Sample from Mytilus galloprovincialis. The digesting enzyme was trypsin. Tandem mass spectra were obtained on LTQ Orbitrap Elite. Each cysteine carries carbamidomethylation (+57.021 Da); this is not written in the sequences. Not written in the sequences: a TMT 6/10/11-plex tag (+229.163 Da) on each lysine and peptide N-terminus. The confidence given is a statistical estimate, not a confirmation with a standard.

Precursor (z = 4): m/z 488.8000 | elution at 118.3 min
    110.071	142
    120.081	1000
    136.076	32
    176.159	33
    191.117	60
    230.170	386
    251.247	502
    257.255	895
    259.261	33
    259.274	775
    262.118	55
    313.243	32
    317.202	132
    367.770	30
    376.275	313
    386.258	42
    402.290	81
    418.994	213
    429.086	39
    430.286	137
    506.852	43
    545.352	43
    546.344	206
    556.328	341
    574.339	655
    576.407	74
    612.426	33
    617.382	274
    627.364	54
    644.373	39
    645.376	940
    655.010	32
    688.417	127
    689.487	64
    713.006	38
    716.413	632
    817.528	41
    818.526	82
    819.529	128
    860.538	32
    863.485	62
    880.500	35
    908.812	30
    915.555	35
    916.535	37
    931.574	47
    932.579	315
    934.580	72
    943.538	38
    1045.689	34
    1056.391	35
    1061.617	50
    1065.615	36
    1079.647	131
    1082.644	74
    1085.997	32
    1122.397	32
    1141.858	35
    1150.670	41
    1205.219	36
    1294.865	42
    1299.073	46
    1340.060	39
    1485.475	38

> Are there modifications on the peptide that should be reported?
Negative.

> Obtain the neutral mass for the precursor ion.
Taking the proton mass 1.00728 off the m/z and then multiplying by 4 gives 1951.171 Da.

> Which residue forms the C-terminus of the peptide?
Lysine (K).

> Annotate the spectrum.
376.275 (y1), 545.352 (y5(2+)), 317.202 (b1), 430.286 (b2), 574.339 (b4), 645.376 (b5), 716.413 (b6), 863.485 (b7), 556.328 (b4-H2O), 627.364 (b5-H2O), 402.290 (a2), 546.344 (a4), 617.382 (a5), 688.417 (a6), 262.118 (int FN), 120.081 (imm F), 230.170 (cleaved tag)

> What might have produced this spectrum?
SIGSAAFNELKK
How sure: 99%
Runners-up: none

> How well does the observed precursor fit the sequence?
The error is -0.1 ppm, given a calculated m/z of 488.8001.

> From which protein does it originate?
VWFA domain-containing protein (MGAL_10B003084, A0A8B6ELM7), residues 441 to 452; it is shared, with other genes numbering 1.

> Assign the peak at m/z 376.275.
The peak at m/z 376.275 is assigned to y1, which represents the last residue (K), charge 1+.

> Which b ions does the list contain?
b1, b2, b4, b5, b6 and b7.